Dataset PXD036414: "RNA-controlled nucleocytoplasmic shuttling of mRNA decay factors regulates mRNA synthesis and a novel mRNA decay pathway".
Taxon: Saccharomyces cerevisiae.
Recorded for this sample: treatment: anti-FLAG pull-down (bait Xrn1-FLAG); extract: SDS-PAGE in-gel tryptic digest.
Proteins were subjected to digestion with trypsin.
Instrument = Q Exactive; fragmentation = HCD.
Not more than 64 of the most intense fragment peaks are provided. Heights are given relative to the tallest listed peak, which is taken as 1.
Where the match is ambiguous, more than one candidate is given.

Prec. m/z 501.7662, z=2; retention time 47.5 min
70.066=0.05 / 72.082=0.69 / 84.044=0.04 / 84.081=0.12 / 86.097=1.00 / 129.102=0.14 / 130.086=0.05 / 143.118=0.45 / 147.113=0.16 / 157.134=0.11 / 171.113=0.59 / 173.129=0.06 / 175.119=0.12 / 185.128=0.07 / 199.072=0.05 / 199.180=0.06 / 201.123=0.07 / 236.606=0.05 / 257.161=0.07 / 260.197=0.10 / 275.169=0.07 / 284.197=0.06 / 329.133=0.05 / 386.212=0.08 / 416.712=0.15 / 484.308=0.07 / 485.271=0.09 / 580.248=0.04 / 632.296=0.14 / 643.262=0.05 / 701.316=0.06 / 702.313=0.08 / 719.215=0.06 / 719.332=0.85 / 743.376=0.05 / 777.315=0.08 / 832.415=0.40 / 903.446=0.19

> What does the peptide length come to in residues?
Its length is 9 residues.

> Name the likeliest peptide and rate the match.
VAISENNQK (high)

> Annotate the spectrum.
147.11: y1, 275.17: y2, 632.30: y5, 719.33: y6, 832.42: y7, 416.71: y7 2+, 903.45: y8, 171.11: b2, 284.20: b3, 129.10: y1-H2O, 130.09: y1-NH3, 257.16: y2-H2O, 701.32: y6-H2O, 143.12: a2, 157.13: internal-AI-CO, 173.13: internal-IS-CO, 185.13: internal-AI, 201.12: internal-IS, 72.08: imm(V), 84.04: imm(E-H2O), 84.08: imm(K-NH3), 86.10: imm(L/I)

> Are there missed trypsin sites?
Zero missed sites.

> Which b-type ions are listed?
b2 and b3.